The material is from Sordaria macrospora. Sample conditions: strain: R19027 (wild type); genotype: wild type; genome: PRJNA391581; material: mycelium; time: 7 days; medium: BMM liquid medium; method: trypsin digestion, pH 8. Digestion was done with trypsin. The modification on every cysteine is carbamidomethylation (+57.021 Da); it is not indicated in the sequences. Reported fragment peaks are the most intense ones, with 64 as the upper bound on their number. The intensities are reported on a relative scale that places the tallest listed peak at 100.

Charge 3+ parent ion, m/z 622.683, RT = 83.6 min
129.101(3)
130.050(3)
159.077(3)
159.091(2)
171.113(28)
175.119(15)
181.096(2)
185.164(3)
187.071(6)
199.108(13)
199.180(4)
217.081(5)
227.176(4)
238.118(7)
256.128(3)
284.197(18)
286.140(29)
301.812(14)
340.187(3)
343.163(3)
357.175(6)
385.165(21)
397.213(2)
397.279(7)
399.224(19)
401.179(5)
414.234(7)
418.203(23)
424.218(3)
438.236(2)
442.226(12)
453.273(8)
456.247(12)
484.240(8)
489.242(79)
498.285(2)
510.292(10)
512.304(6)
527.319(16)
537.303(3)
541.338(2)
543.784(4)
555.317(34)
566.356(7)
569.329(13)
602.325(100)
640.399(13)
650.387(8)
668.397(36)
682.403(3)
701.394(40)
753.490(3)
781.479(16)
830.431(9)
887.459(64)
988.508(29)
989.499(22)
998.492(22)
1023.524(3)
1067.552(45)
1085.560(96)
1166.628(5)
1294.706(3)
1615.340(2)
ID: IGVDGILIPTGEVLANER
Conf.: 0.99
Modifications: none | Elemental formula: C82H140N22O27 | Matched intensity: 81% | Bond coverage: 13 of 17 | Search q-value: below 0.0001 | Protein: Aldose 1-epimerase (SMACR_06243, A0A8S8ZRD0) | Location: 269-286 | Organism: Sordaria macrospora | Observed mass: 1865.027 Da | Order not shown by the fragments: I1-G2, V3-G5, N16-E17
Explained peaks:
- 159.077: internal TG
- 171.113: b2
- 175.119: y1
- 181.096: internal PT-H2O
- 187.071: internal GE
- 199.108: internal PT
- 199.180: internal IL-CO
- 227.176: internal IL
- 238.118: internal PTG-H2O
- 256.128: internal PTG
- 284.197: internal GIL
- 286.140: internal DGI
- 397.279: internal GILI
- 399.224: internal DGIL
- 401.179: y3-NH3
- 414.234: a5
- 418.203: y3
- 424.218: b5-H2O
- 442.226: b5
- 484.240: internal PTGEV
- 489.242: y4
- 527.319: a6
- 537.303: b6-H2O
- 555.317: b6
- 602.325: y5
- 640.399: a7
- 650.387: b7-H2O
- 668.397: b7
- 701.394: y6
- 753.490: a8
- 781.479: b8
- 830.431: y7
- 887.459: y8
- 988.508: y9
- 1067.552: y10-H2O
- 1085.560: y10
- 1294.706: y12-NH3